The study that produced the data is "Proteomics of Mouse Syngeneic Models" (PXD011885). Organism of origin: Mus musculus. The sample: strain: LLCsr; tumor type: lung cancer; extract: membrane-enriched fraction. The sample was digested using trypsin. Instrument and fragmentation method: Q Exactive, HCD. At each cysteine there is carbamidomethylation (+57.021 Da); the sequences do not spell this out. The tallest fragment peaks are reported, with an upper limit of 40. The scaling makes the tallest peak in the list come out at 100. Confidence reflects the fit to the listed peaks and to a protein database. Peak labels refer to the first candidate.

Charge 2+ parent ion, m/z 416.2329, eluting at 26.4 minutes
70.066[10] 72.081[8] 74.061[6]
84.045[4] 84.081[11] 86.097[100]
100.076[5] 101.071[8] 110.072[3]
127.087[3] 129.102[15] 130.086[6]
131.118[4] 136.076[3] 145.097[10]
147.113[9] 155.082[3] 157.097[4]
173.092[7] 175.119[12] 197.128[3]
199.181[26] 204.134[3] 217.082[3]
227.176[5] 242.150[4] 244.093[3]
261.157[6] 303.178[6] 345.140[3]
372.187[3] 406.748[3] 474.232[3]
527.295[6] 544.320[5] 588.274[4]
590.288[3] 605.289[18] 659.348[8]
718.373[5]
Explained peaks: 147.113 (y1), 261.157 (y2), 605.289 (y5), 718.373 (y6), 227.176 (b2), 129.102 (y1-H2O), 130.086 (y1-NH3), 372.187 (y3-NH3), 199.181 (a2), 217.082 (internal SE), 345.140 (internal SEQ), 84.045 (immonium E-H2O), 84.081 (immonium K-NH3), 86.097 (immonium L/I), 101.071 (immonium Q)
Top hit: ILSEQNK
P(correct): 0.90
Error: +1.8 ppm; Intensity explained: 63%; Bonds covered: 4 of 6; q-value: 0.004; From protein: Kinectin (Ktn1, Q61595); Taxon: Mus musculus; Residues whose order the peaks leave open: S3-Q5